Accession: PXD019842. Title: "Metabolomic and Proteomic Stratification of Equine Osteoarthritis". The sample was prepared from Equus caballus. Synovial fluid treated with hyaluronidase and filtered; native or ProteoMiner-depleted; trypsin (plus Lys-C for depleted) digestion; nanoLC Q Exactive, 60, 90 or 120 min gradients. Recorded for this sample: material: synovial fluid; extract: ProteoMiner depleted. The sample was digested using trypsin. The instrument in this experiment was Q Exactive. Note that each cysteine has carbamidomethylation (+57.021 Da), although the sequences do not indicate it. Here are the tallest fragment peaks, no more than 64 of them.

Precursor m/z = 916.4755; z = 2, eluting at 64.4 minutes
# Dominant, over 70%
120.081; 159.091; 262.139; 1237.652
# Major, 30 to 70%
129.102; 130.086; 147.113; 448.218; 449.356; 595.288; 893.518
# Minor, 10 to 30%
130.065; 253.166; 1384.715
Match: LREQLGPVTQDFWDK
P(correct): 0.90
Mods: none; Share of listed intensity explained: 92%; Backbone bonds with an ion: 5 of 14; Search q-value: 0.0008; Protein: Apolipoprotein A-I (APOA1, A0A9L0RR06); Location: 83-97; Species: Equus caballus; Observed mass: 1830.936 Da; Residues the ladder does not order: L1-V8, T9-D11
What each peak is:
* 120.081 = imm F
* 1237.652 = b11
* 159.091 = imm W
* 262.139 = y2
* 147.113 = y1
* 448.218 = y3
* 893.518 = b8
* 595.288 = y4
* 129.102 = y1-H2O
* 130.086 = y1-NH3
* 1384.715 = b12
* 253.166 = b2-NH3